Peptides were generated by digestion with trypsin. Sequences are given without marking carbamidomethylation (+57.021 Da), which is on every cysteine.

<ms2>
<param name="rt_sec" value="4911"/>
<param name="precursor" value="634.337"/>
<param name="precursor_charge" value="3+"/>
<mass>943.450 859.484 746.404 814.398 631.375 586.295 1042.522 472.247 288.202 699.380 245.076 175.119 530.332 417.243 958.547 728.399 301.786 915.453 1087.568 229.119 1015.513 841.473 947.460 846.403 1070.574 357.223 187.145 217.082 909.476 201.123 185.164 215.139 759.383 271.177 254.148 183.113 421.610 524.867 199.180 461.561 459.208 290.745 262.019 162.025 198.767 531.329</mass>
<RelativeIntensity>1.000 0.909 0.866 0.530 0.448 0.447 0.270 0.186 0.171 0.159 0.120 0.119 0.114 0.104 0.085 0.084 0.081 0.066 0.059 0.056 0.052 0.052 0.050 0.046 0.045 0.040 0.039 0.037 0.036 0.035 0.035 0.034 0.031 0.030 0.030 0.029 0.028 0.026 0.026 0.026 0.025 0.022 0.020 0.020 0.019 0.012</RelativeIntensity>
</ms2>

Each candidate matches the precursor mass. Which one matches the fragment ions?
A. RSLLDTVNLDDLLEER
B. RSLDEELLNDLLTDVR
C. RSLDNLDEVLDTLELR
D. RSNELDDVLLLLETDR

The answer is C.

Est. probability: 99%
Labelled peaks:
175.119 → y1
183.113 → int(SL-H2O)
187.145 → int(TL-CO)
201.123 → int(SL)
215.139 → int(TL)
217.082 → int(DT)
229.119 → int(LD)
245.076 → int(DE)
271.177 → y2-NH3
288.202 → y2
357.223 → b3
417.243 → y3
459.208 → int(DTLE)
472.247 → b4
530.332 → y4
586.295 → b5
631.375 → y5
699.380 → b6
728.399 → y6-H2O
746.404 → y6
814.398 → b7
841.473 → y7-H2O
859.484 → y7
915.453 → a8
943.450 → b8
958.547 → y8
1042.522 → b9
1070.574 → y9-NH3